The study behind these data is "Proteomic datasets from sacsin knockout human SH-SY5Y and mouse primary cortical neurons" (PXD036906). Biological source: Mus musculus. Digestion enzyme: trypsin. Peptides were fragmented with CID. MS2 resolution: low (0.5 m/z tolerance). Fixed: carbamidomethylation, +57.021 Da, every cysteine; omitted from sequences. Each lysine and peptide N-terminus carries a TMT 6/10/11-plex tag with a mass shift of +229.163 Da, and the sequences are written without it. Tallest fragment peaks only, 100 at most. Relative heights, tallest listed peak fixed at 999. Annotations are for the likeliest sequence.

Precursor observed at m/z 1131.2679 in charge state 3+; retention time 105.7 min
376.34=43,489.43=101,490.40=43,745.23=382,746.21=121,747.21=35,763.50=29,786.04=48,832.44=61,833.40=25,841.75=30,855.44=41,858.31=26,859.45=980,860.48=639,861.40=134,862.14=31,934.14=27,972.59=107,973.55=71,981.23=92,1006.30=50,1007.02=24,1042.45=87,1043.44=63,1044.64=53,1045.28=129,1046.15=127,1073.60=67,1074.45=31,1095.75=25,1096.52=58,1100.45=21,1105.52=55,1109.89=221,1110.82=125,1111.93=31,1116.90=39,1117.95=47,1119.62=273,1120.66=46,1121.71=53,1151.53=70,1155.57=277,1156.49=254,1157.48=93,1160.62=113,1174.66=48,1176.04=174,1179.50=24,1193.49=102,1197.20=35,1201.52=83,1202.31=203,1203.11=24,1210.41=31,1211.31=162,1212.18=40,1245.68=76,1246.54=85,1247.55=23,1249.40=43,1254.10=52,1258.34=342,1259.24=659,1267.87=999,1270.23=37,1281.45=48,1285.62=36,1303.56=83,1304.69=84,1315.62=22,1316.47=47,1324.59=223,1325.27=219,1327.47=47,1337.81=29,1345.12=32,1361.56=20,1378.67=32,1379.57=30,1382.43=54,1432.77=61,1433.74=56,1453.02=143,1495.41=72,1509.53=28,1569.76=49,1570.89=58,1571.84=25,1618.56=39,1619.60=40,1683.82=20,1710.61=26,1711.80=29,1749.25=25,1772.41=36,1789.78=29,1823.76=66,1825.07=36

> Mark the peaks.
y1 (376.34); y2 (489.43); y6 (859.45); y7 (972.59); y8 (1073.60); y9 (1174.66); y10 (1303.56); y11 (1432.77); y12 (1569.76); y19^2 (1176.04); y22^2 (1324.59); b5 (745.23); b6 (832.44); b8 (1042.45); b9 (1155.57); b14^2 (855.44); b17^2 (1045.28); b20-18^2 (1201.52); b21-18^2 (1258.34); b18^2 or y18-18^2 (1109.89); y2+i (490.40); b5+i (746.21); b6+i (833.40); y6+i (860.48); y7+i (973.55); b8+i (1043.44); y8+i (1074.45); b9+i (1156.49); y10+i (1304.69); y11+i (1433.74); y12+i (1570.89)

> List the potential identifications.
SSPEDSPIIPETQVLHEETTIPGTDLK
Confidence: 0.99

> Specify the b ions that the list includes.
b5, b6, b8, b9, b14 and b17.

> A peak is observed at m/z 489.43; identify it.
m/z 489.43 represents y2, namely the last 2 residues (LK), charge 1+.

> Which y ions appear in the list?
y1, y2, y6, y7, y8, y9, y10, y11, y12, y19 and y22.

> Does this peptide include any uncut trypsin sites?
Missed cleavages: none.